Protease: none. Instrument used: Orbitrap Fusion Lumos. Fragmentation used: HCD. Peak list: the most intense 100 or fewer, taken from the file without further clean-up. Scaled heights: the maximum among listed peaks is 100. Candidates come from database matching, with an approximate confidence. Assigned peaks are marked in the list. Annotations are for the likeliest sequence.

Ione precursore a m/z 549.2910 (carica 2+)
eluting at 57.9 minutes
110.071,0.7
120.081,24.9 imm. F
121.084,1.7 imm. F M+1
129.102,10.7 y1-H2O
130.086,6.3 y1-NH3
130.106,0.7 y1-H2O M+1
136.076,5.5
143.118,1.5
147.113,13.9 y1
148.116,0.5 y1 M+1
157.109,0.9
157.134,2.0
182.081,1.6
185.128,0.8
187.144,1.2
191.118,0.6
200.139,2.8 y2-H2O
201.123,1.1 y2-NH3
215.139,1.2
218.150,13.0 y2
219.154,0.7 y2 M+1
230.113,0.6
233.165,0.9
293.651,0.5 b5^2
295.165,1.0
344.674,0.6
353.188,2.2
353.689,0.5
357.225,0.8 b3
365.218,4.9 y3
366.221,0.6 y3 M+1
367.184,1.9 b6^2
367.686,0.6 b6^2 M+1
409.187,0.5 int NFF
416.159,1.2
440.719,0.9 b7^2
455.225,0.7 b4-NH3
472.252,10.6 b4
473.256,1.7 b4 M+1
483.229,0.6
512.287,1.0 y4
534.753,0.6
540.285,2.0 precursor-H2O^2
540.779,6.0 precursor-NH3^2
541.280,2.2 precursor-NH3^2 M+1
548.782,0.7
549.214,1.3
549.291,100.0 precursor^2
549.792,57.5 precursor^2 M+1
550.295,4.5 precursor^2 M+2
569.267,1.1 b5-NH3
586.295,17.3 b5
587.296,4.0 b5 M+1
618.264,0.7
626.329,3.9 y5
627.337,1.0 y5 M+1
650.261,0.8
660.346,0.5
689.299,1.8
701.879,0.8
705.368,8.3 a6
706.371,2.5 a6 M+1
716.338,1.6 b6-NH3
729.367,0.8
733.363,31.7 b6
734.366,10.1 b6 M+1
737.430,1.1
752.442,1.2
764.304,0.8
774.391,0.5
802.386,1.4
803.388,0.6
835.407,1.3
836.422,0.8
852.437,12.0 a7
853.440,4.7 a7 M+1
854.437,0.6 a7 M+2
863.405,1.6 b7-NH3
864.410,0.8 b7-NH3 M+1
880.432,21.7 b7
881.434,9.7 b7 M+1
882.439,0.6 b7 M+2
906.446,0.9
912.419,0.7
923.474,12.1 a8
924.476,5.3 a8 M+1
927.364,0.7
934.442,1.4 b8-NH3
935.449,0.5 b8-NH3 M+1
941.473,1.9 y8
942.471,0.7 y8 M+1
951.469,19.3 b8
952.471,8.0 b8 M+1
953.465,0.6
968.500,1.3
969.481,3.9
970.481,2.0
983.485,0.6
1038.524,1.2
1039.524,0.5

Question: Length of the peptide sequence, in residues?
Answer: 9 residues.

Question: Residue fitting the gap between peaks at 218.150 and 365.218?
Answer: The residue mass of phenylalanine (F) is 147.068, which matches the gap of 147.068.

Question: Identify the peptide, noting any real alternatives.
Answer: RSLDNFFAK [0.99]

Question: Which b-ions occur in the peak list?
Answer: b3, b4, b5, b6, b7 and b8.

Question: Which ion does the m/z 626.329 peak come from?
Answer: The peak at m/z 626.329 comes from y5, that is, the last 5 residues (NFFAK), charge 1+.

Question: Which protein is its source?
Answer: Protein CDV3 homolog (CDV3, Q9UKY7), residues 7 to 15.